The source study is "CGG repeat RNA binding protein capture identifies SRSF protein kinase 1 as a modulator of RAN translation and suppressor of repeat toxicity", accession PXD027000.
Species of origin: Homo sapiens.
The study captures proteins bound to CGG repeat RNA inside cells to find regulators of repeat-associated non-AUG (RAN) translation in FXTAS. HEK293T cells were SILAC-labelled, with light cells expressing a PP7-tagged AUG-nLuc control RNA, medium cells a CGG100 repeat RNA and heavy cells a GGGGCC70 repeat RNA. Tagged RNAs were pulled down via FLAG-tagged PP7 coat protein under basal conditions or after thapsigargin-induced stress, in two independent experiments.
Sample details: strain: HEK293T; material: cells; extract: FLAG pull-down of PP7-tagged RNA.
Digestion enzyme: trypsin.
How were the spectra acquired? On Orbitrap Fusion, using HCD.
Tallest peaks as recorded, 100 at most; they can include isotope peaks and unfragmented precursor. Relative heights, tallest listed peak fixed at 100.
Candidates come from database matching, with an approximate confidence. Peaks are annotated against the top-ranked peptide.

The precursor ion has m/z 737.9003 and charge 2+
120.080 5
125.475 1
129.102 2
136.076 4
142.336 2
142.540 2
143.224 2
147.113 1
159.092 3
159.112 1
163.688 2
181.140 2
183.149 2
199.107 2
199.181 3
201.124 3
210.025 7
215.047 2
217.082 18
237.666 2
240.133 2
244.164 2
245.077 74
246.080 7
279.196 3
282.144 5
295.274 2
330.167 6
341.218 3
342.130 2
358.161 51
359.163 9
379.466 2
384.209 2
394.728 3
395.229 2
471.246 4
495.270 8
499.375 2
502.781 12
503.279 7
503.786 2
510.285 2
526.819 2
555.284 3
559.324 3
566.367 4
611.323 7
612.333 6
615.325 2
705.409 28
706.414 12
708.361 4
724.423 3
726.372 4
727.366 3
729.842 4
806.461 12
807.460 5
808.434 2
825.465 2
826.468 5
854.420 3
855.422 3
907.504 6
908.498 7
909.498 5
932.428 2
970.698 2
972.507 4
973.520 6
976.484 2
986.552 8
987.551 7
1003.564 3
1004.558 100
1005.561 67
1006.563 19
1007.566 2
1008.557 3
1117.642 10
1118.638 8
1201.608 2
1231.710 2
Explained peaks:
m/z 279.196: y2+ +QK[Label:2H(4)]
m/z 495.270: y4+ +SE
m/z 705.409: y6+ +PI
m/z 806.461: y7+ +T
m/z 907.504: y8+ +T
m/z 1004.558: y9+ +P
m/z 502.781: y9++
m/z 1117.642: y10+ +L
m/z 559.324: y10++
m/z 245.077: b2+ +DE
m/z 358.161: b3+ +I
m/z 471.246: b4+ +L
m/z 394.728: y7-H2O++
m/z 986.552: y9-H2O+
m/z 217.082: a2+
m/z 330.167: a3+
m/z 199.107: int. PT
m/z 201.124: int. IS
m/z 246.080: b2+ M+1
m/z 359.163: b3+ M+1
m/z 395.229: y7-H2O++ M+1
m/z 503.279: y9++ M+1
m/z 706.414: y6+ M+1
m/z 807.460: y7+ M+1
m/z 987.551: y9-H2O+ M+1
m/z 1005.561: y9+ M+1
m/z 1006.563: y9+ M+2
m/z 1007.566: y9+ M+3
m/z 1118.638: y10+ M+1
Proposed peptide: DEILPTTPISEQK[Label:2H(4)], probability 0.99
Modifications: a SILAC label on K13 | Elemental formula: C64H103[2H]4N15O24 | Calculated monoisotopic mass: 1473.7864 Da | Precursor error: -0.3 ppm | Explained intensity: 76% | Backbone bonds with an ion: 8 of 12 | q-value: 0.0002 | Protein match: Small ribosomal subunit protein uS3 (RPS3, P23396) | Residues: 215-227 | Precursor neutral mass: 1473.786 Da | Residues the ladder does not order: D1-E2, P8-I9, S10-E11, Q12-K13